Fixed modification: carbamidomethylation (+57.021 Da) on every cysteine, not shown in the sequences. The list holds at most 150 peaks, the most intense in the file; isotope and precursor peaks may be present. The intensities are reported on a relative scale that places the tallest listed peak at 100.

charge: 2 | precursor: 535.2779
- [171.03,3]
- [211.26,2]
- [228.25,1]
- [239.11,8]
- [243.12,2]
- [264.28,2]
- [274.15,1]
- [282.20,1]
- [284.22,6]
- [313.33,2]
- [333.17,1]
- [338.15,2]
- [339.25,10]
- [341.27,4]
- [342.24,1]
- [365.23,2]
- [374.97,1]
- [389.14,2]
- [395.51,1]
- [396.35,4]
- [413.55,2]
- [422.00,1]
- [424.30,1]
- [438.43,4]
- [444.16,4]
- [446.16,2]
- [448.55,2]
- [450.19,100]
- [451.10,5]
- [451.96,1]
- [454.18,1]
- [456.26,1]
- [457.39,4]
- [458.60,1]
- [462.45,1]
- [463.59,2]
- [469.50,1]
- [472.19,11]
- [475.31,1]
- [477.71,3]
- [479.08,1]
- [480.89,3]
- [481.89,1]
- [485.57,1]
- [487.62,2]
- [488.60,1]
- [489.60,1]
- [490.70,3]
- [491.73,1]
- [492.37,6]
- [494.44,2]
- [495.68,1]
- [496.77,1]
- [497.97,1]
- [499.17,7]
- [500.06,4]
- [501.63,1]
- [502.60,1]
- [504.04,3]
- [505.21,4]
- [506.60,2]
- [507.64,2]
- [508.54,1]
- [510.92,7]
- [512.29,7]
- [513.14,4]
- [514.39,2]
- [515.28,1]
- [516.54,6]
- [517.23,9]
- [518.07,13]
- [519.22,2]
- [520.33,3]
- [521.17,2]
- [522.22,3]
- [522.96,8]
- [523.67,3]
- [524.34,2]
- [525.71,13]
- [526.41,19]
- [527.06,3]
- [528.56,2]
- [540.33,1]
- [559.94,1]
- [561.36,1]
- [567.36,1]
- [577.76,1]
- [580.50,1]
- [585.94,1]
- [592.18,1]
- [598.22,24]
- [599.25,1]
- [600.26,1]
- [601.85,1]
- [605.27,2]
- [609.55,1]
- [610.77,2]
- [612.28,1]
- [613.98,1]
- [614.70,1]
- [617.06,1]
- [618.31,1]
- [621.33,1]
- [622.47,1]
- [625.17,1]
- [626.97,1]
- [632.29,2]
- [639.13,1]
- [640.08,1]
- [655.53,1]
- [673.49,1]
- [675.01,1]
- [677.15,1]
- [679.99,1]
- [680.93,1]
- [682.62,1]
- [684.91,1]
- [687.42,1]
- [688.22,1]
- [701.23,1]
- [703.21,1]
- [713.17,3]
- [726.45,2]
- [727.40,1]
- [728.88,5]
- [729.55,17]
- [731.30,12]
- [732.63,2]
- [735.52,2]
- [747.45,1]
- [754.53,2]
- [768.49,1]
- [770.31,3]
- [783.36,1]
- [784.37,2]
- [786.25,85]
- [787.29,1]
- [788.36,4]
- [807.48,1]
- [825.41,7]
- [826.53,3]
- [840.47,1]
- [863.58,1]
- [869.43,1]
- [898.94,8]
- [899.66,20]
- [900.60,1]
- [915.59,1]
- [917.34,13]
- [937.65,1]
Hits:
1. GLLGMCVGEK(+6.02), 0.99
Calculated monoisotopic mass: 1068.5403 Da; Mass error: +0.9 ppm; Explained intensity: 50%; Backbone bonds with an ion: 8 of 9; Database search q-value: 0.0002; Source protein: Peptidyl-prolyl cis-trans isomerase FKBP9 (Fkbp9, Q9Z247); Neutral mass: 1068.541 Da
Labelled peaks: 339.25 (y3 +GEK(+6.02)), 598.22 (y5 +CV), 729.55 (y6 +M), 786.25 (y7 +G), 450.19 (y8²⁺ +L), 171.03 (b2 +GL), 284.22 (b3 +L), 341.27 (b4 +G), 472.19 (b5 +M), 632.29 (b6 +C), 731.30 (b7 +V), 788.36 (b8 +G), 917.34 (b9 +E), 770.31 (b8-H2O), 526.41 (p-H2O²⁺), 599.25 (y5+i), 787.29 (y7+i)

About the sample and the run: The biological material was derived from Mus musculus. The sample: strain: TtT/GF; material: cultured cells; silac mix: vehicle (light) and TGFβ (heavy); fraction: fraction 13. Digestion of the proteins employed trypsin. The instrument used was LTQ Orbitrap. Fragment masses are of low resolution, good to about 0.5 m/z.